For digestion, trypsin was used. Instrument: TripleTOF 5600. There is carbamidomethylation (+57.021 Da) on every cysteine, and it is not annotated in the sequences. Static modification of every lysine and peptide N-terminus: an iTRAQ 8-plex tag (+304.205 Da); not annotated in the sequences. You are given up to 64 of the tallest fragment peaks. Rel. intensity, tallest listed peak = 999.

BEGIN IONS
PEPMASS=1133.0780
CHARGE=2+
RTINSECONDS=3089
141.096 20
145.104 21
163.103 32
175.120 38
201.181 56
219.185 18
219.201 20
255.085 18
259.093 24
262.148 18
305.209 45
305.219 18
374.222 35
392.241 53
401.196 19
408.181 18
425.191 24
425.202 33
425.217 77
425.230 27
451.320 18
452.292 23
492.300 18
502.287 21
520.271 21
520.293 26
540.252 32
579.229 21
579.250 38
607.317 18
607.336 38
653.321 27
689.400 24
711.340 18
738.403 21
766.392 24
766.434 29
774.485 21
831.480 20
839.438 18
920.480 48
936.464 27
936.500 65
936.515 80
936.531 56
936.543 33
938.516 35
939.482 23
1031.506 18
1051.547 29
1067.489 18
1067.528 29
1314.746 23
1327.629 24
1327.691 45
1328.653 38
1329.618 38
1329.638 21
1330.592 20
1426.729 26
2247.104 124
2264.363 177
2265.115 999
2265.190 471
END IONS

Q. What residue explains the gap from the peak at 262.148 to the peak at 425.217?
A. The difference is 163.069, which corresponds to tyrosine (Y), residue mass 163.063.

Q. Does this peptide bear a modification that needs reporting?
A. No, there is none to report.

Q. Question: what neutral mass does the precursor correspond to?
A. In daltons, 2264.141, from (m/z − 1.00728) × 2.

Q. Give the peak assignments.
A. y1 175.120; y2 262.148; y3 425.217; y4 540.252; y5 653.321; y8 936.515; y9 1051.547; y11 1327.629; y12 1426.729; b1 392.241; b2 520.293; b3 607.336; b5 839.438; b7 1067.528; b9 1329.638; y3-17 408.181; b2-18 502.287; b6-18 920.480; a2 492.300

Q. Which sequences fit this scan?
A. SQSMTVEFDGILLDYSR
How sure: very high, 99%
Alternatives: none in contention

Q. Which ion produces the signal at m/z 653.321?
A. What appears at m/z 653.321 is y5, namely the last 5 residues (LDYSR), charge 1+.